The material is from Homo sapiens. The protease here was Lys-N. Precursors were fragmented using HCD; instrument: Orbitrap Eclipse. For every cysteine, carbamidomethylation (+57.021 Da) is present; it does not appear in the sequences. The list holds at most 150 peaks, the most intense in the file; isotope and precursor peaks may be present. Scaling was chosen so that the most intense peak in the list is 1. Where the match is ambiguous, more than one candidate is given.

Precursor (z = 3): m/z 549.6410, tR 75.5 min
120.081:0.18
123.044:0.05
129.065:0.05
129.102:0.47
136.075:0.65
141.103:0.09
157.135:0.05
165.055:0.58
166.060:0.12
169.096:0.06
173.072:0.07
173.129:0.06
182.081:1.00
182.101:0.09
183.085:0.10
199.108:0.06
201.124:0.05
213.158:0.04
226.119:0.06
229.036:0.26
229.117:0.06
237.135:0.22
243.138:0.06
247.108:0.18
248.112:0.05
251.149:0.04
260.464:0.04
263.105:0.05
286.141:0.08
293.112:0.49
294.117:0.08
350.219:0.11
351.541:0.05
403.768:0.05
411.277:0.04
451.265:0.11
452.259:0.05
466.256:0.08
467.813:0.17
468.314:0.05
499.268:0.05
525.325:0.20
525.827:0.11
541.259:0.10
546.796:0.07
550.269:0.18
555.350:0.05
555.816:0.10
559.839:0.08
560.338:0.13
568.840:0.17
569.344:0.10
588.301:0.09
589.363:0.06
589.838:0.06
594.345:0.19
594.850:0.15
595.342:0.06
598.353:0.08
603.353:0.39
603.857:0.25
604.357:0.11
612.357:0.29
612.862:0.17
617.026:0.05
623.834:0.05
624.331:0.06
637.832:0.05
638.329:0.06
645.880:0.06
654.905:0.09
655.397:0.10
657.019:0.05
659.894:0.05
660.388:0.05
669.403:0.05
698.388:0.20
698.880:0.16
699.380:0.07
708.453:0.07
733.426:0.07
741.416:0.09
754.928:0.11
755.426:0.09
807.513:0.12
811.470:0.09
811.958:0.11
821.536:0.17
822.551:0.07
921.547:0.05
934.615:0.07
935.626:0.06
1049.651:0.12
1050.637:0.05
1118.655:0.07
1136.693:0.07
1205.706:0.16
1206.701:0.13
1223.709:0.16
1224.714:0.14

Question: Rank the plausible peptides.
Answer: KNPRIVLLDSSLEY (confidence 99%)

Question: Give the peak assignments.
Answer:
Y immonium	136.08
internal SL-CO	173.13
y1	182.08
y1 13C	183.09
internal SL	201.12
internal IV	213.16
b2-NH3	226.12
internal LD	229.12
y2-H2O	293.11
y2-H2O 13C	294.12
b7^2	411.28
b8^2	467.81
b8^2 13C	468.31
b9^2	525.33
b9^2 13C	525.83
b10-H2O^2	559.84
b10-NH3^2	560.34
b10^2	568.84
b10^2 13C	569.34
b11-H2O^2	603.35
b11-H2O^2 13C	603.86
b11-H2O^2 13C2	604.36
b11^2	612.36
b11^2 13C	612.86
b12-H2O^2	659.89
b12-NH3^2	660.39
b6	708.45
b13^2	733.43
b7	821.54
b8	934.62
b8 13C	935.63
b9	1049.65
b10-H2O	1118.66
b10	1136.69
b11-H2O	1205.71
b11-H2O 13C	1206.70
b11	1223.71
b11 13C	1224.71

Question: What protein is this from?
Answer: T-complex protein 1 subunit gamma (CCT3, P49368), residues 234 to 247.